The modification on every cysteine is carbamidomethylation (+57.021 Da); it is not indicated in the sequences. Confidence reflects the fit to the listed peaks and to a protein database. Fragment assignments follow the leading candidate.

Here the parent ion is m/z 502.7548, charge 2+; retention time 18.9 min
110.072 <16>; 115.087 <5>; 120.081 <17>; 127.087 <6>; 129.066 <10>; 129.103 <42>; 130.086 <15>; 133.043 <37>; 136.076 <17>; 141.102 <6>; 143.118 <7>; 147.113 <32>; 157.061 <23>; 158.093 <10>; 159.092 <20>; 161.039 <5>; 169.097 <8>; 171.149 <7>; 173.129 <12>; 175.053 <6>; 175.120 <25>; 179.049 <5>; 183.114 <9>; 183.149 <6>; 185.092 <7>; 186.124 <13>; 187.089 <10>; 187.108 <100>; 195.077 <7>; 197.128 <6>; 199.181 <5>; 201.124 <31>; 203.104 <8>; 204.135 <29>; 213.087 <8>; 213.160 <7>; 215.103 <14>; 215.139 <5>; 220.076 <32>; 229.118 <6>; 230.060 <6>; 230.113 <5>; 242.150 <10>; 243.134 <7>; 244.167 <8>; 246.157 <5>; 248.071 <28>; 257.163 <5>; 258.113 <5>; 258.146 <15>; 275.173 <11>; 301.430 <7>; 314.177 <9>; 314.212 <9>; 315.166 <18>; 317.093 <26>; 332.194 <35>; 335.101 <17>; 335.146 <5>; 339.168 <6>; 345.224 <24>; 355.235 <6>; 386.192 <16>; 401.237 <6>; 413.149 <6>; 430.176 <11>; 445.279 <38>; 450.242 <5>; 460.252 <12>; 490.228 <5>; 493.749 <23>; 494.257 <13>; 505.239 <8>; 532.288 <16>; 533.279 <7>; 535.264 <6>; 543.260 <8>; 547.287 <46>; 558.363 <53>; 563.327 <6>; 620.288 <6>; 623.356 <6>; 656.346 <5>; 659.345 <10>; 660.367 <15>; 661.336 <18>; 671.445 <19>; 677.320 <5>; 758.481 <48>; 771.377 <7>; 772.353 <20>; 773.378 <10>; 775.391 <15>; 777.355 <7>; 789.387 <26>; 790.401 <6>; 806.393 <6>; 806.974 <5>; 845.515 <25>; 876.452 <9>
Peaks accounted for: [(175.120, "y1 +R"), (345.224, "y3 +GL"), (460.252, "y4 +D"), (547.287, "y5 +S"), (660.367, "y6 +L"), (775.391, "y7 +D"), (876.452, "y8 +T"), (230.113, "b2 +QT"), (158.093, "y1-NH3"), (213.087, "b2-NH3"), (493.749, "prec-H2O^2")]
Best hit: QTDLSDGLR (prob. 90%)
Molecular formula: C40H69N13O17 | Matched intensity: 13% | Cleavages seen: 7 of 8 | Protein: Filamin-A isoform X1 (flna, A0A8M3AYA1) | Position in protein: 69-77 | Organism: Danio rerio | Stretches of unproven order: G7-L8

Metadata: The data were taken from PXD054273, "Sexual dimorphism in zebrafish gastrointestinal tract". Species of origin: Danio rerio. The peptides come from proteins digested with trypsin. Acquisition: HCD on Q Exactive HF.